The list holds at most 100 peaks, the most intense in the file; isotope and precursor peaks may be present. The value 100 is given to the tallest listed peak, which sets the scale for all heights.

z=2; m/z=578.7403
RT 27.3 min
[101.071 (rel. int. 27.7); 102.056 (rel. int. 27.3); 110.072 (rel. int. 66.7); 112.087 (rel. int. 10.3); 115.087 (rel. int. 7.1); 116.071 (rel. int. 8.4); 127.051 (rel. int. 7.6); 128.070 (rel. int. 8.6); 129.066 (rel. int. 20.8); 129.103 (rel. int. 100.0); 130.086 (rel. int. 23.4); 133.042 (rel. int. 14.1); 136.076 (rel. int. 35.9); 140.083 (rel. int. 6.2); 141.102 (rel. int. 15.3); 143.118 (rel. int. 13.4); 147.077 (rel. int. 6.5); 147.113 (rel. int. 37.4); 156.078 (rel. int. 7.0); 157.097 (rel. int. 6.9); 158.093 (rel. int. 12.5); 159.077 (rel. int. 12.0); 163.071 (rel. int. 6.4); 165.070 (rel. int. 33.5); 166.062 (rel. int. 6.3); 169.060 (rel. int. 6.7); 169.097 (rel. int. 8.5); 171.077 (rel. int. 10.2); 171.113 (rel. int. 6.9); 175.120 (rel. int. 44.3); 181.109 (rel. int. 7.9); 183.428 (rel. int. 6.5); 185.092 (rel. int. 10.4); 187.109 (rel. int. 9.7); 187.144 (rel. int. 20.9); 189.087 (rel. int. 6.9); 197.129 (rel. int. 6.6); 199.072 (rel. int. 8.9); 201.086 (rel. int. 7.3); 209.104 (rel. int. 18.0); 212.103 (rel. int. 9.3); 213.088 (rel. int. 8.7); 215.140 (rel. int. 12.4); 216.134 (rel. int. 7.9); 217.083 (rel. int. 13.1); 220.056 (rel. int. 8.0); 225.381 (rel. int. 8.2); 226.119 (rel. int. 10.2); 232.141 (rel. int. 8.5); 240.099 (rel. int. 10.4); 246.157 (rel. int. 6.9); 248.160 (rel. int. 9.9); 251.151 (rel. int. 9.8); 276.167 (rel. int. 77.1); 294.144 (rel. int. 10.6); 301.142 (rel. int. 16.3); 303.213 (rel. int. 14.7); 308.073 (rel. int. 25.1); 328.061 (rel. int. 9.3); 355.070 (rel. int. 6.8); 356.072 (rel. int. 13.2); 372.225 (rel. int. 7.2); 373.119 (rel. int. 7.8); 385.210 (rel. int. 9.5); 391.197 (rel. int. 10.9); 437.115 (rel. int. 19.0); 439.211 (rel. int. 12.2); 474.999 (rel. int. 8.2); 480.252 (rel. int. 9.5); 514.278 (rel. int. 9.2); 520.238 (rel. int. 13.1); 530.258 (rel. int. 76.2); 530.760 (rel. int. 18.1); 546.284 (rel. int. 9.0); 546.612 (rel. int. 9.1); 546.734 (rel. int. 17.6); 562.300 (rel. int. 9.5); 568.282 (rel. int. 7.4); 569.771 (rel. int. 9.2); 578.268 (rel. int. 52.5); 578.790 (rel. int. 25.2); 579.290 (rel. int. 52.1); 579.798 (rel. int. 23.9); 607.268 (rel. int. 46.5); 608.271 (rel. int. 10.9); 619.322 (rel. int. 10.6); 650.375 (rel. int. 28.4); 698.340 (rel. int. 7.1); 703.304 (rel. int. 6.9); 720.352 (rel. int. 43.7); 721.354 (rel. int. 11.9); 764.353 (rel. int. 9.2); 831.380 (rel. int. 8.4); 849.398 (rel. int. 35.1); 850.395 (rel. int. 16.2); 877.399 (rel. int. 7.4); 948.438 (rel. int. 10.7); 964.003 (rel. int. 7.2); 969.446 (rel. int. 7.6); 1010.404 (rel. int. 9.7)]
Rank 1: M[+15.9949]C[+57.0215]ELSEDTR
ID confidence: confident
Runners-up: none in contention
PTMs: oxidation on M1 and carbamidomethylation on C2; Calculated mass: 1155.4536 Da; Mass error: +10.7 ppm; Matched intensity: 27%; Protein: Spermatogenesis-associated protein 6 (SPATA6, Q9NWH7); Location: 226-234; Protein's organism: Homo sapiens
Peak identities:
102.056,Imm-E
112.087,Imm-R-NH3
133.042,Imm-C(cam)
158.093,y1-NH3
175.120,y1
276.167,y2
308.073,b2
373.119,b3-CH4SO
391.197,y3
437.115,b3
520.238,y4
546.734,precursor-CH4SO^2+
607.268,y5
608.271,y5 iso1
720.352,y6
721.354,y6 iso1
831.380,y7-H2O
849.398,y7
850.395,y7 iso1

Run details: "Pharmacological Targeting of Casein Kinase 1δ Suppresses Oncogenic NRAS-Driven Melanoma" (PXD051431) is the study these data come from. organism=Homo sapiens. Recorded for this sample: strain: SK-MEL-103; material: cells; treatment: bait: empty vector (FLAG-S); extract: tandem affinity purification (anti-FLAG then S-protein). Cleaved with trypsin. Instrument: Q Exactive; fragmentation: HCD.